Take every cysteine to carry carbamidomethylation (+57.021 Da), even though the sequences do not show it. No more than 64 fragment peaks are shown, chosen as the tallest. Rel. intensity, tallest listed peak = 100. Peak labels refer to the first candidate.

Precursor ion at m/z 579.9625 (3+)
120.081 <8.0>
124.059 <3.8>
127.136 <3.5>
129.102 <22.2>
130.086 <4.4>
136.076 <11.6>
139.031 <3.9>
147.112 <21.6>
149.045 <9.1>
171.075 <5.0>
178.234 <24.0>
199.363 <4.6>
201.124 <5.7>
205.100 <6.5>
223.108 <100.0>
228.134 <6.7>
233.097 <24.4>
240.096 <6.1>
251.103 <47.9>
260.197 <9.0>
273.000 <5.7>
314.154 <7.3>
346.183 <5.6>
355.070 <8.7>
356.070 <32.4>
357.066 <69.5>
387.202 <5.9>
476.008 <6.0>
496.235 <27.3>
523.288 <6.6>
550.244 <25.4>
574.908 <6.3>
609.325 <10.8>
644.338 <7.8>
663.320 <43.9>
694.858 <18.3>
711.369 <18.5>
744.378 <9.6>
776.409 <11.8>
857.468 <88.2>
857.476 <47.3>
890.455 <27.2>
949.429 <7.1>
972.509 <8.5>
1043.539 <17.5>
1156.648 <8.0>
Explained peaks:
y1: 147.11
y2: 260.20
y8: 857.48
y9: 972.51
y10: 1043.54
y12²⁺: 644.34
y13²⁺: 694.86
y14²⁺: 744.38
b2: 251.10
y1-H2O: 129.10
y1-NH3: 130.09
a2: 223.11
imm. Y: 136.08
Leading candidate: SYVTMLADPGAKDEIK
Chance of being right: 99%
Modifications: none; Elemental formula: C76H124N18O26S; Calculated mass: 1736.8655 Da; Intensity explained: 38%; Backbone bonds with an ion: 8 of 15; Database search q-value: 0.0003

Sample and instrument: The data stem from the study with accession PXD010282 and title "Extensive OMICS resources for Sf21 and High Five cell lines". The study's record names Spodoptera frugiperda and Trichoplusia ni. Experimental condition: strain: High Five; material: cells; extract: tryptic peptides, high pH reversed-phase prefractionated; method: MaxQuant Andromeda peak list, HCD FTMS. The sample was digested using trypsin. Peaks come from MaxQuant's processed lists, in which most multiply charged fragments are given as 1+.